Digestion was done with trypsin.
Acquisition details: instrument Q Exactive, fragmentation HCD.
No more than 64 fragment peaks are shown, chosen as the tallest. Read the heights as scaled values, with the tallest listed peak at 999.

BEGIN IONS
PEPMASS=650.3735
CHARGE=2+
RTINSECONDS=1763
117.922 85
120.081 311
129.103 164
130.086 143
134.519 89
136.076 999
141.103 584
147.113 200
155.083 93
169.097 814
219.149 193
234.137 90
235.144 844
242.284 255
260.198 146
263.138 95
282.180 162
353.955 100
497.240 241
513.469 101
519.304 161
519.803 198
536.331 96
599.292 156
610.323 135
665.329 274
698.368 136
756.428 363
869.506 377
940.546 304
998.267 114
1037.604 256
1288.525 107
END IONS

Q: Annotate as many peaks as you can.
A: 147.113 -> y1 | 260.198 -> y2 | 756.428 -> y6 | 869.506 -> y7 | 940.546 -> y8 | 1037.604 -> y9 | 519.304 -> y9^2 | 263.138 -> b2 | 129.103 -> y1-H2O | 130.086 -> y1-NH3 | 235.144 -> a2 | 141.103 -> internal PA-CO | 169.097 -> internal PA | 282.180 -> internal PAI | 497.240 -> internal IGYY | 665.329 -> internal PAIGYY | 136.076 -> Imm-Y | 519.803 -> y9^2 isotope

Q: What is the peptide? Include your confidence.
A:
1. YVPAIGYYILK, probability 99%

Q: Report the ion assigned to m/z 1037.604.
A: For m/z 1037.604, the assignment is y9: the last 9 residues (PAIGYYILK), charge 1+.

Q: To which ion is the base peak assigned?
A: m/z 136.076 = Imm-Y; the immonium ion of tyrosine.

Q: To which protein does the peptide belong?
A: Serine carboxypeptidase-like 50 (SCPL50, Q9M9Q6, Arabidopsis thaliana), residues 175 to 185; it is shared, with other genes numbering 1.

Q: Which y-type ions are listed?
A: y1, y2, y6, y7, y8 and y9.